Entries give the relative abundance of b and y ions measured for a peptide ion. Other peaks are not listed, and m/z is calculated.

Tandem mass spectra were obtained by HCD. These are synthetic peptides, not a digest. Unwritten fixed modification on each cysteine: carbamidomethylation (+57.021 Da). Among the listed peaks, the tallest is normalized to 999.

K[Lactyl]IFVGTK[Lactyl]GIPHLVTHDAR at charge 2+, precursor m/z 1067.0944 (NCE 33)
1) 175.12(55) y1
2) 246.16(240) y2
3) 314.21(285) b2
4) 361.18(57) y3
5) 461.28(316) b3
6) 498.24(52) y4
7) 523.28(36) y9^2
8) 560.34(45) b4
9) 599.29(161) y5
10) 617.37(21) b5
11) 698.36(118) y6
12) 708.39(20) y12^2
13) 718.41(27) b6
14) 718.42(27) b12^2
15) 787.43(34) y14^2
16) 811.44(77) y7
17) 836.96(39) y15^2
18) 910.49(65) y16^2
19) 948.50(56) y8
20) 975.55(47) b8
21) 1045.55(999) y9
22) 1088.64(22) b9
23) 1158.64(57) y10
24) 1215.66(254) y11
25) 1322.75(24) b11
26) 1415.78(105) y12
27) 1435.83(38) b12
28) 1516.82(95) y13
29) 1534.90(31) b13
30) 1573.84(330) y14
31) 1672.91(84) y15
32) 1819.98(72) y16
33) 1888.03(35) b16

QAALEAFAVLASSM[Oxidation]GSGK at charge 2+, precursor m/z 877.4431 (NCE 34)
1) 147.11(470) y1
2) 200.10(299) b2
3) 204.13(87) y2
4) 291.17(999) y3
5) 384.22(69) b4
6) 742.38(136) y15^2
7) 901.48(491) b9
8) 1014.56(400) b10
9) 1085.60(232) b11
10) 1241.62(167) y13

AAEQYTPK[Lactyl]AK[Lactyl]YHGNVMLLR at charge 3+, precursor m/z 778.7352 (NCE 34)
1) 143.08(217) b2
2) 175.12(156) y1
3) 272.12(131) b3
4) 288.20(38) y2
5) 400.18(58) b4
6) 401.29(43) y3
7) 470.26(67) y8^2
8) 532.33(57) y4
9) 551.79(24) y9^2
10) 563.25(40) b5
11) 631.40(30) y5
12) 651.85(73) y10^2
13) 664.29(9) b6
14) 687.37(136) y11^2
15) 745.44(35) y6
16) 787.43(159) y12^2
17) 802.46(309) y7
18) 835.96(999) y13^2
19) 886.48(284) y14^2
20) 939.52(392) y8
21) 968.01(81) y15^2
22) 1032.04(10) y16^2
23) 1102.58(363) y9
24) 1302.70(203) y10
25) 1373.74(259) y11
26) 1573.85(59) y12
27) 1670.90(76) y13

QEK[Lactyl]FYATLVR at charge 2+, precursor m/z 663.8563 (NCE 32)
1) 175.12(644) y1
2) 258.11(223) b2
3) 274.19(170) y2
4) 387.27(136) y3
5) 420.20(23) b6^2
6) 458.22(221) b3
7) 488.32(302) y4
8) 535.31(66) y8^2
9) 559.36(612) y5
10) 605.29(33) b4
11) 722.42(976) y6
12) 768.36(18) b5
13) 839.39(6) b6
14) 869.49(999) y7
15) 940.44(8) b7
16) 1053.53(13) b8
17) 1069.60(390) y8
18) 1198.65(108) y9

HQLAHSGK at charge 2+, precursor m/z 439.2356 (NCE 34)
1) 147.11(999) y1
2) 204.13(79) y2
3) 266.12(373) b2
4) 379.21(336) b3
5) 450.25(199) b4

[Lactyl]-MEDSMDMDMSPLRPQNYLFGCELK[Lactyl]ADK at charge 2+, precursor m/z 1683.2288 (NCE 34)
1) 147.11(137) y1
2) 262.14(361) y2
3) 333.18(588) y3
4) 533.29(999) y4
5) 646.38(374) y5
6) 775.42(220) y6
7) 992.47(218) y8

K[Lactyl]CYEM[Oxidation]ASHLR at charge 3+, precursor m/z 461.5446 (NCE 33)
1) 175.12(593) y1
2) 213.13(209) y3^2
3) 256.65(169) y4^2
4) 288.20(380) y2
5) 292.17(99) y5^2
6) 365.69(171) y6^2
7) 425.26(665) y3
8) 430.21(92) y7^2
9) 511.74(182) y8^2
10) 512.29(999) y4
11) 583.33(988) y5
12) 730.37(298) y6
13) 859.41(301) y7

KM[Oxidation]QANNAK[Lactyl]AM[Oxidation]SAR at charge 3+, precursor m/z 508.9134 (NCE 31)
1) 175.12(170) y1
2) 240.62(14) y4^2
3) 246.16(43) y2
4) 276.13(173) y5^2
5) 276.14(173) b2
6) 295.14(58) b5^2
7) 333.19(299) y3
8) 352.16(144) b6^2
9) 376.19(192) y6^2
10) 387.68(127) b7^2
11) 475.23(57) b4
12) 480.22(366) y4
13) 487.74(17) b8^2
14) 551.26(999) y5
15) 589.28(88) b5
16) 703.32(476) b6
17) 751.38(789) y6
18) 774.36(394) b7
19) 822.41(143) y7
20) 974.47(6) b8
21) 1121.54(6) y10

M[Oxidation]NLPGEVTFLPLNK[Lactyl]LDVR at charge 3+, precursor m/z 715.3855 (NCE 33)
1) 175.12(259) y1
2) 262.09(127) b2
3) 274.19(315) y2
4) 375.17(188) b3
5) 389.21(35) y3
6) 502.30(38) y4
7) 513.80(162) y8^2
8) 658.29(97) b6
9) 702.41(33) y5
10) 757.35(62) b7
11) 816.46(202) y6
12) 858.40(72) b8
13) 885.49(22) y15^2
14) 929.54(102) y7
15) 1005.47(125) b9
16) 1026.59(999) y8
17) 1139.68(51) y9
18) 1286.75(34) y10

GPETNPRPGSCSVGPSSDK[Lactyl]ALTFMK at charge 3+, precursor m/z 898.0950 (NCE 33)
1) 147.11(999) y1
2) 155.08(540) b2
3) 278.15(268) y2
4) 284.12(271) b3
5) 425.21(180) b8^2
6) 425.22(180) y3
7) 526.27(299) y4
8) 577.26(166) b11^2
9) 600.30(264) y10^2
10) 639.35(219) y5
11) 648.83(287) y11^2
12) 710.39(206) y6
13) 752.37(232) b7
14) 910.51(246) y7
15) 1296.65(260) y11
16) 1353.67(609) y12
17) 1396.63(415) b14

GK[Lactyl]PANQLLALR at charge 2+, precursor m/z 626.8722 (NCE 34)
1) 175.12(85) y1
2) 258.14(160) b2
3) 288.20(24) y2
4) 355.20(6) b3
5) 359.24(52) y3
6) 472.32(70) y4
7) 498.30(200) y9^2
8) 585.41(72) y5
9) 598.36(9) y10^2
10) 713.47(52) y6
11) 827.51(165) y7
12) 898.55(127) y8
13) 995.60(999) y9

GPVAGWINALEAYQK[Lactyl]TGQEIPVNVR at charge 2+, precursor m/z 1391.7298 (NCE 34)
1) 155.08(108) b2
2) 175.12(263) y1
3) 254.15(173) b3
4) 274.19(75) y2
5) 325.19(110) b4
6) 382.21(76) b5
7) 388.23(63) y3
8) 568.29(180) b6
9) 584.35(999) y5
10) 681.37(150) b7
11) 697.44(204) y6
12) 826.48(90) y7
13) 866.45(78) b9
14) 954.54(81) y8
15) 1011.56(222) y9
16) 1112.61(225) y10
17) 1312.72(178) y11
18) 1440.78(117) y12
19) 1603.84(140) y13
20) 1674.88(120) y14
21) 1803.92(172) y15
22) 1917.01(103) y16
23) 1988.04(49) y17

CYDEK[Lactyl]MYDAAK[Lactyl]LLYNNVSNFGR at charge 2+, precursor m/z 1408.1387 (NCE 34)
1) 175.12(400) y1
2) 232.14(298) y2
3) 493.25(387) y4
4) 580.28(614) y5
5) 907.44(846) y8
6) 1070.50(999) y9
7) 1183.59(883) y10
8) 1296.67(736) y11
9) 1496.79(687) y12
10) 1567.82(596) y13
11) 1638.86(313) y14

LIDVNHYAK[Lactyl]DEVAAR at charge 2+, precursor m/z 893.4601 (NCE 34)
1) 175.12(236) y1
2) 227.18(129) b2
3) 246.16(57) y2
4) 317.19(145) y3
5) 342.20(513) b3
6) 416.26(206) y4
7) 441.27(52) b4
8) 545.30(421) y5
9) 555.31(39) b5
10) 616.31(361) y10^2
11) 660.33(177) y6
12) 673.33(121) y11^2
13) 692.37(148) b6
14) 722.86(104) y12^2
15) 780.38(191) y13^2
16) 836.92(87) y14^2
17) 855.44(97) b7
18) 860.45(263) y7
19) 926.47(76) b8
20) 931.48(799) y8
21) 1094.55(999) y9
22) 1231.61(465) y10
23) 1241.62(106) b10
24) 1345.65(391) y11
25) 1370.66(59) b11
26) 1444.72(68) y12
27) 1559.74(166) y13